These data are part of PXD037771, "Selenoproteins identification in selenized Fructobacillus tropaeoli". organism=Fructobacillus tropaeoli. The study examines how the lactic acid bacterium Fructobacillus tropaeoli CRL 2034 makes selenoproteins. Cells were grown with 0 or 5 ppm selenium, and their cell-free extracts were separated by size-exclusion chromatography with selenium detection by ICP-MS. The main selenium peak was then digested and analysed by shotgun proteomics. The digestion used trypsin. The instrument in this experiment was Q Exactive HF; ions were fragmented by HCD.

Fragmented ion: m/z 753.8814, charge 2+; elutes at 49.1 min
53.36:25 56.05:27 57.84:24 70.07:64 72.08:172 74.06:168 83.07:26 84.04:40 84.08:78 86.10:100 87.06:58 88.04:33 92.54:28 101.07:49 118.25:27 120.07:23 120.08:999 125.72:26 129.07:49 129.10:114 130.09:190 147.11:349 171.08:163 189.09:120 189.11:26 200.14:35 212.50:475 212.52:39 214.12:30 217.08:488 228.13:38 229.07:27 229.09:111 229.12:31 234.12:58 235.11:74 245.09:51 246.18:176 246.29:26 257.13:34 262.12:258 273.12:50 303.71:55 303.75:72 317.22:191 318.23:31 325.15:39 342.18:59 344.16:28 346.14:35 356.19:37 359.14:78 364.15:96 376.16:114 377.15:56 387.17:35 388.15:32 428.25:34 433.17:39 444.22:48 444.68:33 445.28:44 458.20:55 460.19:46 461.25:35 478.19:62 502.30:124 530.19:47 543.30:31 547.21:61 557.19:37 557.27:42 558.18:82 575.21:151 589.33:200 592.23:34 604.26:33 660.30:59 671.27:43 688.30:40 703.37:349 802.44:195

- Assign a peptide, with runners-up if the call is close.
  SFENNLIIDWQK (confidence 99%)

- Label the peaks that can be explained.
  84.04 is E-H2O immonium; 84.08 is K-NH3 immonium; 86.10 is L/I immonium; 87.06 is N immonium; 88.04 is D immonium; 101.07 is Q immonium; 120.08 is F immonium; 129.10 is y1-H2O; 130.09 is y1-NH3; 147.11 is y1; 235.11 is b2; 342.18 is NNL internal; 346.14 is b3-H2O; 364.15 is b3; 444.22 is y3-NH3; 460.19 is b4-H2O; 461.25 is y3; 478.19 is b4; 575.21 is b5-NH3; 592.23 is b5; 688.30 is b6-NH3; 802.44 is y6

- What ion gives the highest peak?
  The m/z 120.08 peak is F immonium, meaning the immonium ion of phenylalanine.

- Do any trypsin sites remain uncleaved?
  None were missed.

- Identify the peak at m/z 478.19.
  For m/z 478.19, the assignment is b4: the first 4 residues (SFEN), charge 1+.